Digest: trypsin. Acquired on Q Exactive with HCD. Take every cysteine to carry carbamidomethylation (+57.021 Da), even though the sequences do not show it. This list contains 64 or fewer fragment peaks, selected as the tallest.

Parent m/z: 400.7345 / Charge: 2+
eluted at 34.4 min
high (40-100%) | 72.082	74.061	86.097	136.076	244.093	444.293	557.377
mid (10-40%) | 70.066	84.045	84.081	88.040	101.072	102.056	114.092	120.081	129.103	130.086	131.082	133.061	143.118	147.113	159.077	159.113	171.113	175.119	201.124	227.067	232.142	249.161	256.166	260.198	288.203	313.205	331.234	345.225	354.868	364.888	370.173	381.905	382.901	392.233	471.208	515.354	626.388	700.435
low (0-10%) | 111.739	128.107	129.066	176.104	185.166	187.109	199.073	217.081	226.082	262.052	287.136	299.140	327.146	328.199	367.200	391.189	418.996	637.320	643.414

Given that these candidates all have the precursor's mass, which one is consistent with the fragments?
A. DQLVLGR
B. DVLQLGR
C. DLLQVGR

A fits best. The number of matched b and y ions is 6 for A, 3 for B and 2 for C.

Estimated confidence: confident, 99%
Labelled peaks: imm(V) 72.082, imm(Q-NH3) 84.045, imm(L/I) 86.097, a1 88.040, imm(Q) 101.072, y1 175.119, b2-H2O 226.082, b2-NH3 227.067, y2 232.142, b2 244.093, y3-NH3 328.199, y3 345.225, y4 444.293, y5 557.377
Likely also present: TGQLAAIK (2+), giving y1 147.113, b2 159.077, y2 260.198, b3 287.136, y3 331.234, y5 515.354, y6 643.414, y7 700.435